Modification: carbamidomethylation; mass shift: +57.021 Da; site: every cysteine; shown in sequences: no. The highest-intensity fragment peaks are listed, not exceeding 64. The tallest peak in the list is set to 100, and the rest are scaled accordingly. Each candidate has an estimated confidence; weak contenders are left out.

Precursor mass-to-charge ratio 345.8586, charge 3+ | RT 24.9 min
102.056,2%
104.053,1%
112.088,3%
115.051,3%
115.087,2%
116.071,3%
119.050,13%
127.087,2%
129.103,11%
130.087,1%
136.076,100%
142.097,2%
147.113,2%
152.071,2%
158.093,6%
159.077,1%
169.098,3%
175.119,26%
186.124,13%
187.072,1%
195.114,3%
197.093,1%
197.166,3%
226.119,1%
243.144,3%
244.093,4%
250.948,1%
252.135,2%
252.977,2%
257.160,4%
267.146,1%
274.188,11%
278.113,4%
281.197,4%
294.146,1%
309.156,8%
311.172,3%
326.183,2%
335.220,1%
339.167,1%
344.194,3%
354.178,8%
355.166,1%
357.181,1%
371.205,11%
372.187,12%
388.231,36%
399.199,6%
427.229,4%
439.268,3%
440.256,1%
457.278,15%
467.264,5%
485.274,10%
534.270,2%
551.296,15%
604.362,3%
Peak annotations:
- y1, 175.119
- y2, 274.188
- y3, 388.231
- y4, 551.296
- b2, 186.124
- b3, 243.144
- b4, 372.187
- b5, 485.274
- y1-NH3, 158.093
- y2-NH3, 257.160
- y3-NH3, 371.205
- y4-NH3, 534.270
- b2-NH3, 169.098
- b3-NH3, 226.119
- b4-H2O, 354.178
- b5-H2O, 467.264
- a4, 344.194
- a5, 457.278
- int(GG), 115.051
- int(GE-CO), 159.077
- int(GE), 187.072
- int(GGE), 244.093
- int(YN), 278.113
- imm E, 102.056
- imm R-NH3, 112.088
- imm Y, 136.076
Putative peptide: KGGELYNVR
Match probability: 99%
Modifications: none | Formula: C45H74N14O14 | Mass error: +3.0 ppm | Matched intensity: 77% | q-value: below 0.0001 | Protein: Elongation factor G (fusA, A0A0B7GY56) | Order not fixed by the main ion series: K1-G2

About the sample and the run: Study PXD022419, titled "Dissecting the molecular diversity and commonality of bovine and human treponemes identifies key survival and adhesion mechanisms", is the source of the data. Sample details: material: cell pellet. The protease here was trypsin. Spectra from Q Exactive.